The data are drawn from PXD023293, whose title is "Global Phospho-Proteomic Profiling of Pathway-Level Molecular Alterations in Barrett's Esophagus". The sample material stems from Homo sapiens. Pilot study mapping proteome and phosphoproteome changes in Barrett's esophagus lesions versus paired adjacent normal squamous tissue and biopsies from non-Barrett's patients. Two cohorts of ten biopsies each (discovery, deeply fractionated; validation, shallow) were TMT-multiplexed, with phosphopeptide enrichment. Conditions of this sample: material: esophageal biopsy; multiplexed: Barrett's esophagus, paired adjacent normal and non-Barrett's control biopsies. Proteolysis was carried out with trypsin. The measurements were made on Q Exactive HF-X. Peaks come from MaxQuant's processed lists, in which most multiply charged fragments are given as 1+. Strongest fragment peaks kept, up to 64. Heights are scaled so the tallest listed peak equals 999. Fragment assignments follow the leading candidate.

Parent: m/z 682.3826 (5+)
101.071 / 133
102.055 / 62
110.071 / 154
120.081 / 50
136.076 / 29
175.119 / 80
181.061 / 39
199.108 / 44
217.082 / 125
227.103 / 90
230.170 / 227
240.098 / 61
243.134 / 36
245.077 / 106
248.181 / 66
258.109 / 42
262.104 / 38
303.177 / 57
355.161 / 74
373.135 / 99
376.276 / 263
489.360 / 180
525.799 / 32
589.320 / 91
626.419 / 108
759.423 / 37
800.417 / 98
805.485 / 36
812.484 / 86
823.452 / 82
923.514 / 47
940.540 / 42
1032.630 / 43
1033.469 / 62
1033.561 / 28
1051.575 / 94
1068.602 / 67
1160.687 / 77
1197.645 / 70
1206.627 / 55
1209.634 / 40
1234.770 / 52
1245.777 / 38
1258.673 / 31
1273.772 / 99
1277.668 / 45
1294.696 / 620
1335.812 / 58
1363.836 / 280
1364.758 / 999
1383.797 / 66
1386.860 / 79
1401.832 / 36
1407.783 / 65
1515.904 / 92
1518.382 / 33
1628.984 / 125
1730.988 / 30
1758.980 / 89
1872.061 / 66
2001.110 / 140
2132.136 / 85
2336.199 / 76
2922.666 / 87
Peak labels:
ion	m/z
Q immonium	101.071
E immonium	102.055
H immonium	110.071
int. PE-CO	199.108
a(2)	217.082
int. PE	227.103
whole tag	230.170
int. EQ-H2O	240.098
int. LE	243.134
b(2)	245.077
int. EQ	258.109
int. PEQ	355.161
b(3)	373.135
y(1)	376.276
y(2)	489.360
y(7)-H2O++	525.799
y(3)	626.419
b(9)++	759.423
y(5)	812.484
b(10)++	823.452
y(6)-NH3	923.514
y(6)	940.540
y(7)-NH3	1051.575
y(7)	1068.602
y(8)	1197.645
y(9)-NH3	1277.668
y(9)	1294.696
y(10)	1407.783
y(20)++	1518.382
a(11)	1730.988
b(11)	1758.980
b(12)	1872.061
b(13)	2001.110
y(19)	2922.666
Best hit: DEQLGMK[TMT6plex]K[TMT6plex]EQLLELPEQQEGHLK[TMT6plex], 99%
Modifications: a TMT 6/10/11-plex tag on K7, a TMT 6/10/11-plex tag on K8 and a TMT 6/10/11-plex tag on K23; Elemental formula: C141[13C]12H254N35[15N]3O46S; Mass error: +0.8 ppm; Backbone bonds with an ion: 16 of 22; Protein match: Involucrin (IVL, P07476); Species: Homo sapiens; Neutral mass: 3406.877 Da; Residues the ladder does not order: D1-E2, G5-E9, E19-G20